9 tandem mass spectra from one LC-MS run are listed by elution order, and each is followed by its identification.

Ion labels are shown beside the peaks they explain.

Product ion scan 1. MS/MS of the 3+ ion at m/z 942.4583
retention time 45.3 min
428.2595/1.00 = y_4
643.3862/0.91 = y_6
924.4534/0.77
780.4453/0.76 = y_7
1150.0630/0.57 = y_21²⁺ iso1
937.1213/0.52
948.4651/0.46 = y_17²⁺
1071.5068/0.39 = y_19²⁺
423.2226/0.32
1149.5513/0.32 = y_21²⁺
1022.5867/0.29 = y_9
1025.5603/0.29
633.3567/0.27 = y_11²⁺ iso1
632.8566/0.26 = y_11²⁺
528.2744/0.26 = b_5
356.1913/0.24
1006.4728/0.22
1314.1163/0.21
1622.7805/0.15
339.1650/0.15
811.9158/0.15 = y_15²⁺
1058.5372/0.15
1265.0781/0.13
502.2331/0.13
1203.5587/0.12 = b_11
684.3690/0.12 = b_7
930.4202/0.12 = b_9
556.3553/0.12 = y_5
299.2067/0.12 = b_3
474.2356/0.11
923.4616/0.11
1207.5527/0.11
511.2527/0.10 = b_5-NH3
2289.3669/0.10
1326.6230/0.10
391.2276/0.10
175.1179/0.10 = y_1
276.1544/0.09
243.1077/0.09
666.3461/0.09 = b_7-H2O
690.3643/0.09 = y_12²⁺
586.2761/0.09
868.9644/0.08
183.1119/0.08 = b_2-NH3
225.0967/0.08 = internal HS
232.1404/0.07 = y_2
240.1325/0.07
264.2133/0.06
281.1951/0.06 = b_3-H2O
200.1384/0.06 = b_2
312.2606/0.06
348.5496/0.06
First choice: KAVNDGVMDC(+57.02)LGGEDEINKHSKPVGR, 99%
Molecular formula: C116H193N37O41S2
Backbone bonds with an ion: 15 of 25
Measured neutral mass: 2824.353 Da
Residues the ladder does not order: K1-A2, N4-D5, G6-V7, M8-D9, C10-L11, G12-E14, E16-I17, N18-K19, P23-V24

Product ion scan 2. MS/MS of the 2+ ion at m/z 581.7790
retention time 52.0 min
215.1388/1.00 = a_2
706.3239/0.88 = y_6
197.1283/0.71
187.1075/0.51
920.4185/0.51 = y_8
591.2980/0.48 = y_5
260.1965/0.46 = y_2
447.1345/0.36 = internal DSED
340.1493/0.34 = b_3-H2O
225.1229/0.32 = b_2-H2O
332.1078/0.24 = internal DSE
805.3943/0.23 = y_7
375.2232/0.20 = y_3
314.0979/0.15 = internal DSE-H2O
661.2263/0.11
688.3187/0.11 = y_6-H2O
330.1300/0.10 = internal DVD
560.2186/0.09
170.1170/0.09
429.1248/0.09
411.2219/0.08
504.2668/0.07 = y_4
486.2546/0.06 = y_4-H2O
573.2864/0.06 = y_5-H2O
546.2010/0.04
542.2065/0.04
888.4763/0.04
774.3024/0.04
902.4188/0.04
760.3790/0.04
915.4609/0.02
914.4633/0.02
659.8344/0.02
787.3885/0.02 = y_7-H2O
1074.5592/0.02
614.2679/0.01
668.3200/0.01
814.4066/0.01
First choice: EIDVDSEDLK, 99%
Molecular formula: C48H79N11O22
Backbone bonds with an ion: 7 of 9
Measured neutral mass: 1161.543 Da
Residues the ladder does not order: E1-I2, L9-K10

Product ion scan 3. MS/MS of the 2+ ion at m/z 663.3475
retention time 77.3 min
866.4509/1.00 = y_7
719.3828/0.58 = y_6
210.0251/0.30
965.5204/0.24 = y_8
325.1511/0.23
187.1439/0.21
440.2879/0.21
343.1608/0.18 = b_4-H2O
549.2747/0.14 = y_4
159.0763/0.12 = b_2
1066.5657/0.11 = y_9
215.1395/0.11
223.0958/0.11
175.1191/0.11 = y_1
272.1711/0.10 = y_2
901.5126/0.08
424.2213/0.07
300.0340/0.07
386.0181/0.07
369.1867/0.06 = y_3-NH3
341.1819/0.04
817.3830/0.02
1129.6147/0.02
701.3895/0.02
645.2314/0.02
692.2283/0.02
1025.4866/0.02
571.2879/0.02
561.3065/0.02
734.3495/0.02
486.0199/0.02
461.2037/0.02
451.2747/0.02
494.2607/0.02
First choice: TGTTVFGLYNPR, 99%
Molecular formula: C60H92N16O18
Backbone bonds with an ion: 8 of 11
Measured neutral mass: 1324.680 Da
Residues the ladder does not order: T1-G2, G7-L8, Y9-N10

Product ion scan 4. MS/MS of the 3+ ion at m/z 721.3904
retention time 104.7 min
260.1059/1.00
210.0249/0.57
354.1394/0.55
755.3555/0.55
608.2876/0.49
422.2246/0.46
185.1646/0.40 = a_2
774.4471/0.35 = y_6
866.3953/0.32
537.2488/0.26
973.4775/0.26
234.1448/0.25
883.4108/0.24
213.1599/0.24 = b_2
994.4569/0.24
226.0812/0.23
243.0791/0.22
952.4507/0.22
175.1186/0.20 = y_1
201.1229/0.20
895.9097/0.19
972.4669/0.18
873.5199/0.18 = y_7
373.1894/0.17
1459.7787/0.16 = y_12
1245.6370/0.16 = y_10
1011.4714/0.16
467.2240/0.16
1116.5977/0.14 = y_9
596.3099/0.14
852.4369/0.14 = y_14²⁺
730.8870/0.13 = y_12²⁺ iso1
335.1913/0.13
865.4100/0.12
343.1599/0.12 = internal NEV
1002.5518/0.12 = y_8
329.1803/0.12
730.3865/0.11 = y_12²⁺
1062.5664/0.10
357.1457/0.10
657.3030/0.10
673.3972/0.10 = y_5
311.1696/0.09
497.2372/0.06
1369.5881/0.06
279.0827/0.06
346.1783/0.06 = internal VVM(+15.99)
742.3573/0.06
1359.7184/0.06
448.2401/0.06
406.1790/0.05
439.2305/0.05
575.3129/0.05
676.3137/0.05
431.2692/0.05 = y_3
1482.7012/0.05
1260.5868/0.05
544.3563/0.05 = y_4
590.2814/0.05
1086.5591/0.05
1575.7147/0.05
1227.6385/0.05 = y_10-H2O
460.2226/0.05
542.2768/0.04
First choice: IVVM(+15.99)MITLENEVTELQKR, 90%; alternatively IVVMM(+15.99)ITLENEVTELQKR, 10%
Molecular formula: C93H164N24O30S2
Backbone bonds with an ion: 12 of 17
Measured neutral mass: 2161.149 Da
Residues the ladder does not order: I1-V2, V3-M4, M5-I6, T7-L8, Q16-K17

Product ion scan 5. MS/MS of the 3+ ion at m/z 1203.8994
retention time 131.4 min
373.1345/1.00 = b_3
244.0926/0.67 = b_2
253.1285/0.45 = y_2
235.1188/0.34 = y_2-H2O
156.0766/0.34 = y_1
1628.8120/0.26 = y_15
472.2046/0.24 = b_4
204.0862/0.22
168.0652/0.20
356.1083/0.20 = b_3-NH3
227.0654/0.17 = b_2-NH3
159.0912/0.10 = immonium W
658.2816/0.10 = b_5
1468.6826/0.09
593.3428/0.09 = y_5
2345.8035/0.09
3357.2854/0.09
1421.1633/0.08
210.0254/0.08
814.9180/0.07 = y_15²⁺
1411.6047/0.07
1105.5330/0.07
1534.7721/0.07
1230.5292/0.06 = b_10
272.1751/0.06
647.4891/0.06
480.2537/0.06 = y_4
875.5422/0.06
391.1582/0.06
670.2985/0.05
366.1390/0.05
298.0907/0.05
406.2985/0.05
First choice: DQEVWLETNDYNGMTGKPEGNSLFSGFLLNPH, 90%
Molecular formula: C160H233N41O53S
Backbone bonds with an ion: 10 of 31
Measured neutral mass: 3608.676 Da
Residues the ladder does not order: D1-Q2, L6-D10, Y11-K17, P18-F27, L29-N30

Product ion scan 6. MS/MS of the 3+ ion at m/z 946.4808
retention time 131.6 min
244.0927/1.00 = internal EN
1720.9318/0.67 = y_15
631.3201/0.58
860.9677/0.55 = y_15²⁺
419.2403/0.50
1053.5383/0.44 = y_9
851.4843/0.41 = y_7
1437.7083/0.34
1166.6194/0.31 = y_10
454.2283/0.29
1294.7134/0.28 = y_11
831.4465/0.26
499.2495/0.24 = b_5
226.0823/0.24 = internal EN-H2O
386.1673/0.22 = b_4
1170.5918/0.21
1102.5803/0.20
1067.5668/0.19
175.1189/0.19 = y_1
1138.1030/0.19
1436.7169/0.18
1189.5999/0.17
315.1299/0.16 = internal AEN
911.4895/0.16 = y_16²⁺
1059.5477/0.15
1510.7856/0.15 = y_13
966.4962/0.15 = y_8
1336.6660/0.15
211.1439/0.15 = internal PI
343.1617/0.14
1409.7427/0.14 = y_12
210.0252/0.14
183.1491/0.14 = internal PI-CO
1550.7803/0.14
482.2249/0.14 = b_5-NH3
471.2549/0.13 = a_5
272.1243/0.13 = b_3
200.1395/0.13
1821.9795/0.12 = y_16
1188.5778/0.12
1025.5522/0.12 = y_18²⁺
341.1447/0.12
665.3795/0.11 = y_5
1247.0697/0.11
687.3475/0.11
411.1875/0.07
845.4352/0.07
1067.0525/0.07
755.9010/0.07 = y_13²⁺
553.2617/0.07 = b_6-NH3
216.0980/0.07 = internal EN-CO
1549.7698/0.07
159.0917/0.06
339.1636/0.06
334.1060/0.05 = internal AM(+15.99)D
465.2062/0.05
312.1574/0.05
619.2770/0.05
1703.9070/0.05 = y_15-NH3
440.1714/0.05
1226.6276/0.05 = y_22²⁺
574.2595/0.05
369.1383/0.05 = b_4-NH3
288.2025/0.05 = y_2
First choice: AAENIAAM(+15.99)DLTPITDKLSDSVMFVLR, 90%
Molecular formula: C123H205N31O41S2
Backbone bonds with an ion: 16 of 25
Measured neutral mass: 2836.421 Da
Residues the ladder does not order: A1-E3, A6-M8, D9-L10, P12-I13, S20-V21, M22-V24

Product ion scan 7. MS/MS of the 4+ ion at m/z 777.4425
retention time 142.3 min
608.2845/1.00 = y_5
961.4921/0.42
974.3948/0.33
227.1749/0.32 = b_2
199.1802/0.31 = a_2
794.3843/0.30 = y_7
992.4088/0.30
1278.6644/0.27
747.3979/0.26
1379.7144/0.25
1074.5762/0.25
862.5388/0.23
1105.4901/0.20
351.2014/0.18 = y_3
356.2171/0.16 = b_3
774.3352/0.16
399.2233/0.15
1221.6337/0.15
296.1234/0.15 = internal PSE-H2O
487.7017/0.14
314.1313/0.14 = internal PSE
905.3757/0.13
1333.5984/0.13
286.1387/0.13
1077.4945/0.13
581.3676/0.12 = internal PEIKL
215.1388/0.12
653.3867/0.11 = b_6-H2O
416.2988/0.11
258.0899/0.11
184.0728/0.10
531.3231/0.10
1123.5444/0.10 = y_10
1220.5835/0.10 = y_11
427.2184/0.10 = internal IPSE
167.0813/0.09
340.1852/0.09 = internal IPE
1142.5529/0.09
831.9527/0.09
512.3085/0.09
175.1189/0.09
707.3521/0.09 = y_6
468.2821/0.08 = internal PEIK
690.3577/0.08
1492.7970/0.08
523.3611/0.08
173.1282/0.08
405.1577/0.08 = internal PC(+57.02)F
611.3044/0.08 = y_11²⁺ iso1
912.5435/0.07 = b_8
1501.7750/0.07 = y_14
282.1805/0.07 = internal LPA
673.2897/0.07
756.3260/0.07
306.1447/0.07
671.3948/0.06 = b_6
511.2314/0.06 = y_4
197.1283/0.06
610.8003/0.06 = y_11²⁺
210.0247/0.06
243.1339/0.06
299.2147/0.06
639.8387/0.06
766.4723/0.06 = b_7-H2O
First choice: LLEITTLQIPEIKLPAIPSEISVPC(+57.02)FGK, 90%
Molecular formula: C144H240N32O41S
Backbone bonds with an ion: 12 of 27
Measured neutral mass: 3105.741 Da
Residues the ladder does not order: I4-T6, L7-Q8, I9-L14, P15-I17, S19-I21, F26-K28

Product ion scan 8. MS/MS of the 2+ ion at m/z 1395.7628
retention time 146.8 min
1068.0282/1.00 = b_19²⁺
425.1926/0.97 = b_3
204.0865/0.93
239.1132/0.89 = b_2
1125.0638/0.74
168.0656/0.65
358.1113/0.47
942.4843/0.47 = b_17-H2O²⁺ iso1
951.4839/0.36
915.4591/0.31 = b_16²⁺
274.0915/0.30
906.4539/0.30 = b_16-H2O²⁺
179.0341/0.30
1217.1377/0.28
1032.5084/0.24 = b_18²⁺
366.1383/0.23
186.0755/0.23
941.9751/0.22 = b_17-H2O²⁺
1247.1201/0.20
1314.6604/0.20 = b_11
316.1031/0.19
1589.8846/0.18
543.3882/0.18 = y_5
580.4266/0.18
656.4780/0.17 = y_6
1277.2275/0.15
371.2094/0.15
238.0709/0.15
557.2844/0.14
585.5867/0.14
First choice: THWPVSENHLLTLEATAYALLALVK, 90%
Molecular formula: C130H204N32O36
Backbone bonds with an ion: 7 of 24
Measured neutral mass: 2789.511 Da
Residues the ladder does not order: T1-H2, P4-L11, T12-T16, A17-Y18, L21-K25

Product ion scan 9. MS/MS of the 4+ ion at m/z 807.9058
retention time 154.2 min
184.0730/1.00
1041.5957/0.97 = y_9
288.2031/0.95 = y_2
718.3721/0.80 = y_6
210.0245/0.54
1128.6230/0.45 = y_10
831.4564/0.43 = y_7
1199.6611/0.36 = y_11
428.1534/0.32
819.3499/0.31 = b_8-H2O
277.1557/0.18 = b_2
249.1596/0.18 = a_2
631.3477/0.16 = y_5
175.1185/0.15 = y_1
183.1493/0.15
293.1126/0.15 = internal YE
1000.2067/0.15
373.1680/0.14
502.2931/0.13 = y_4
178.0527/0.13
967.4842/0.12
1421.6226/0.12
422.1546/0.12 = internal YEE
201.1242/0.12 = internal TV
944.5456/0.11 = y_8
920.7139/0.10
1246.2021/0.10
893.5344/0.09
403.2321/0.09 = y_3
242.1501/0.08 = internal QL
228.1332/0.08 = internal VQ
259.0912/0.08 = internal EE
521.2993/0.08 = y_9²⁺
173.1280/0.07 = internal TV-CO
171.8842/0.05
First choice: IYEGSDATVQLQGFYEEVASPLLSEVDLR, 90%
Molecular formula: C144H222N34O50
Backbone bonds with an ion: 12 of 28
Measured neutral mass: 3227.594 Da
Residues the ladder does not order: I1-Y2, E3-V18

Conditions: Sample organism: Salmo salar. Sample conditions: material: blood plasma. Protein cleavage by trypsin. Instrument for these spectra: Q Exactive.